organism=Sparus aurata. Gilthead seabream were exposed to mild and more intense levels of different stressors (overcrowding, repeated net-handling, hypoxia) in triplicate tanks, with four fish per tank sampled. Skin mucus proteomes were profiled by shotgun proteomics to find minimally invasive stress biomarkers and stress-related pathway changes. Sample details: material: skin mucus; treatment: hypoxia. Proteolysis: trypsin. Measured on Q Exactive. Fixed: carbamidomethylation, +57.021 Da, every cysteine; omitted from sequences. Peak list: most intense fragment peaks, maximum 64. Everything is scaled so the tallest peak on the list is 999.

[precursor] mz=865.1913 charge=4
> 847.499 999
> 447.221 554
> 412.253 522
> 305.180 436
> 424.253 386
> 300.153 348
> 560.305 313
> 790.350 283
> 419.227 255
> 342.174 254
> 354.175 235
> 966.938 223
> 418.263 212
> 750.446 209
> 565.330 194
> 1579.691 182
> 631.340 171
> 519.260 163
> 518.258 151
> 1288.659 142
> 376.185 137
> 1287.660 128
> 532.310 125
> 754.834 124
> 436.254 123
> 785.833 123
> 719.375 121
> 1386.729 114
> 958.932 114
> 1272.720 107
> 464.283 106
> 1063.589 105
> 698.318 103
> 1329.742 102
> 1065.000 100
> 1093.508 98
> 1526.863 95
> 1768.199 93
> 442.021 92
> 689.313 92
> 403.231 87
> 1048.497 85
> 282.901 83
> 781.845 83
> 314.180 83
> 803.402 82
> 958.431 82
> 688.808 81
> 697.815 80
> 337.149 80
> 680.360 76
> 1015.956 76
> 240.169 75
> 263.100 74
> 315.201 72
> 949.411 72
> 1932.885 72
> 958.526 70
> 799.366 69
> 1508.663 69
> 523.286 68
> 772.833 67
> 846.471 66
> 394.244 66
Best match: GTGSPAHHSSTTTTANAPQQPVGPISQPPIQPPAK
Confidence in the match: probable, 90%
Other contenders: none
PTMs: none | Share of listed intensity explained: 47% | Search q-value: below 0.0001 | Source protein: Ankyrin repeat and KH domain containing 1 (ANKHD1, A0A671UQ83) | Protein's organism: Sparus aurata | Precursor neutral mass: 3456.736 Da | Order not fixed by the main ion series: G1-A15, P18-Q20, P21-V22, P24-Q27, P29-Q31, P33-K35
Labelled peaks: 315.20 y3, 354.18 int. PQQ, 394.24 y4-H2O, 412.25 y4, 424.25 y8^2, 436.25 int. QPPI, 464.28 int. PVGPI, 523.29 y5-NH3, 688.81 b15-H2O^2, 689.31 b15-H2O^2 13C, 697.82 b15^2, 698.32 b15^2 13C, 750.45 y7, 754.83 b16^2, 781.85 b17-NH3^2, 790.35 b17^2, 847.50 y8, 958.43 b20-NH3^2, 958.53 y9-NH3, 958.93 b20-NH3^2 13C, 966.94 b20^2, 1065.00 b22^2, 1093.51 b23^2, 1272.72 y12, 1329.74 y13, 1508.66 b16, 1579.69 b17